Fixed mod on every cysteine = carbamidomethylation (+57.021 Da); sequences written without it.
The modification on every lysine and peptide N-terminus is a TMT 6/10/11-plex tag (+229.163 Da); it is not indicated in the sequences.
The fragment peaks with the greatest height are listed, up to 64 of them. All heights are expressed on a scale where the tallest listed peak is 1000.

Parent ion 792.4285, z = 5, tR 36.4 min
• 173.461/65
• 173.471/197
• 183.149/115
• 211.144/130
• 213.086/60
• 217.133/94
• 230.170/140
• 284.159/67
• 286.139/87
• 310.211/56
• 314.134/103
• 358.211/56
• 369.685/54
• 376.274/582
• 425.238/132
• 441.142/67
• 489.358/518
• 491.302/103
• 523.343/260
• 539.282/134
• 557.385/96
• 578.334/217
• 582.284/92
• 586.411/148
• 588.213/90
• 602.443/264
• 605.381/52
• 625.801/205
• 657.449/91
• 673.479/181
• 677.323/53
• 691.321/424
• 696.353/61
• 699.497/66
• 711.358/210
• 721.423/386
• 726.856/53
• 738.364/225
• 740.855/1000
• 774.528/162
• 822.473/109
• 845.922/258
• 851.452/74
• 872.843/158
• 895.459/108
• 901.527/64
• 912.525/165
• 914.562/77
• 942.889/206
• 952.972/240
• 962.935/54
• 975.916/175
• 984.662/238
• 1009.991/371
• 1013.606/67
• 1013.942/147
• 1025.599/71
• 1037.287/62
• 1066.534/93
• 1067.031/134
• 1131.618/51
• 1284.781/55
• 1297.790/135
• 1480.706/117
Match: FRGESGANDSMVPLVDNLLGVEMPDTPLTAILK (99%)
Modifications: only the fixed ones
Elemental formula: C169[13C]8H291N41[15N]2O54S2
Calculated mass: 3957.0997 Da
Precursor error: +1.6 ppm
Bonds covered: 16 of 32
Protein's organism: Chaetomium thermophilum
Precursor neutral mass: 3957.106 Da
Ions assigned:
b12(2+): 740.855
y1: 376.274
y2: 489.358
b11(2+): 691.321
b17(2+): 1009.991
y3: 602.443
b14(2+): 845.922
b16(2+): 952.972
y7: 984.662
b10(2+): 625.801
y4: 673.479
y5: 774.528
intact tag: 230.170
y10: 1297.790
int(PLVDN): 539.282
b18(2+) iso1: 1067.031
int(PLVD): 425.238
int(PL): 211.144
b12: 1480.706
int(PL-CO): 183.149
b15(2+): 895.459
int(PDT): 314.134
b18(2+): 1066.534
b9(2+): 582.284
int(GVE): 286.139
int(PD): 213.086
int(VPL): 310.211

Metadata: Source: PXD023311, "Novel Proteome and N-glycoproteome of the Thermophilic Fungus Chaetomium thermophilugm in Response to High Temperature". Sample origin: Thermochaetoides thermophila. Recorded for this sample: strain: CGMCC 3.17990; material: mycelium; medium: CCM medium; time: 3 days growth; temperature: 30, 50 and 55 °C mixed in one TMT set; fraction: 13. Digestion protease: trypsin. Peptides were fragmented with HCD and the spectra were recorded on Q Exactive Plus.